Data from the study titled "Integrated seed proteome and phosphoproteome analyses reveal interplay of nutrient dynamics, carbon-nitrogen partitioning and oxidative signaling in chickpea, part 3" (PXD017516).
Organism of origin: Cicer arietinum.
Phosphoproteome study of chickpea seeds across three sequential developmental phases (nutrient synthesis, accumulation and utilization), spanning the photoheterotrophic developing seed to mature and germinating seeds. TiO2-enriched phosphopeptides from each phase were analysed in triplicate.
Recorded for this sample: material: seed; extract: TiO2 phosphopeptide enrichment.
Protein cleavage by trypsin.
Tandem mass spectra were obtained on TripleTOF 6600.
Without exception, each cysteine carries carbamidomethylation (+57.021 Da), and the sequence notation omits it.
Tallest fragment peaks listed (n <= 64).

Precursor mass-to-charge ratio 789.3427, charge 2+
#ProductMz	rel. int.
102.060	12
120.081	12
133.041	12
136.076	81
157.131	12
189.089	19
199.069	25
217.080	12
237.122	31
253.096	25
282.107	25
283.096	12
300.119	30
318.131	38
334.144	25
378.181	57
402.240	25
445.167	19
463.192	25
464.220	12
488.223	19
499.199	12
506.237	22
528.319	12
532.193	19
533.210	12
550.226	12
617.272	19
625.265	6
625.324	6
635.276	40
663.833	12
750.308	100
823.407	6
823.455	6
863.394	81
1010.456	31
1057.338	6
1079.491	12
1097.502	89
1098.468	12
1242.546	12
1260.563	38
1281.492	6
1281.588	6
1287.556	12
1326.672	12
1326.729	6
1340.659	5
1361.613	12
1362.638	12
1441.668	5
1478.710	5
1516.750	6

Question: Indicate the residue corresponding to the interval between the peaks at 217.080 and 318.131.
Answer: Difference 101.051, in line with threonine (T) (residue mass 101.048).

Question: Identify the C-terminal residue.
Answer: Lysine [K].

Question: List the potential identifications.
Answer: ESTYSFIDEQCAK
Match confidence: firm

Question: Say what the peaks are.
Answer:
immonium F 120.081
immonium C(cam) 133.041
immonium Y 136.076
a_2 189.089
b_2-18 199.069
b_2 217.080
b_3-18 300.119
b_3 318.131
y_3 378.181
y_4 506.237
y_5-18 617.272
y_5 635.276
y_6 750.308
y_7 863.394
y_8 1010.456
y_9-18 1079.491
y_9 1097.502
y_10-18 1242.546
y_10 1260.563
y_11 1361.613

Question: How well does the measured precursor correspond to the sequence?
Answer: With a calculated m/z of 789.3430, the error comes to -0.4 ppm.

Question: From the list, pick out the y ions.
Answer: y3, y4, y5, y6, y7, y8, y9, y10 and y11.

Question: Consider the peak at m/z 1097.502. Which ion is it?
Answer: The ion y_9 gives the peak at m/z 1097.502; it corresponds to the last 9 residues (SFIDEQCAK), charge 1+.